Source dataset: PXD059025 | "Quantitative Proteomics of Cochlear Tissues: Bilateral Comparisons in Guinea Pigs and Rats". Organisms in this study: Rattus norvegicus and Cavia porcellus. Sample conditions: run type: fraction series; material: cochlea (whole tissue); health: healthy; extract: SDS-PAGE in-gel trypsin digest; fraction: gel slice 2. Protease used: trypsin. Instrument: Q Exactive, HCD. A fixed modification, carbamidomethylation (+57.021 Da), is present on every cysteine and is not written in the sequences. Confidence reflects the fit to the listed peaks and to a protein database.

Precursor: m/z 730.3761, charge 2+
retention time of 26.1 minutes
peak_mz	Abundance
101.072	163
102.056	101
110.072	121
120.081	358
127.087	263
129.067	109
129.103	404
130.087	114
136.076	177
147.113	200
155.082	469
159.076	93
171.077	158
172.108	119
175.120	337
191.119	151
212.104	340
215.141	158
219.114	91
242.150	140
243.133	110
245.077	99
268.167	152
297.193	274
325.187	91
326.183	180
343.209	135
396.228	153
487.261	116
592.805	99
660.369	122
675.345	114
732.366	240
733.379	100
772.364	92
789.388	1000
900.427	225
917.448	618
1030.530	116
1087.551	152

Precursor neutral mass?
Result 1458.738 Da; calc: (m/z − 1.00728) × 2.

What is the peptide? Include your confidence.
AFGPGLQGGSTGSPAR (prob. 99%)

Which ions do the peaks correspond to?
789.388 = y9; 917.448 = y10; 155.082 = GP internal; 120.081 = F immonium; 212.104 = GPG internal; 175.120 = y1; 127.087 = GP-CO internal; 732.366 = y8; 900.427 = y10-NH3; 326.183 = y3-NH3; 101.072 = Q immonium; 396.228 = PGLQ internal; 1087.551 = y12; 268.167 = PGL internal; 191.119 = a2; 242.150 = LQ internal; 343.209 = y3; 1030.530 = y11; 487.261 = y5; 675.345 = y7; 592.805 = y13²⁺; 159.076 = TG internal; 772.364 = y9-NH3; 219.114 = b2; 325.187 = GPGL internal

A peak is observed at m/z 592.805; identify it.
The signal at m/z 592.805 corresponds to y13²⁺, namely the last 13 residues (PGLQGGSTGSPAR), charge 2+.

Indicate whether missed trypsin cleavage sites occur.
It has none.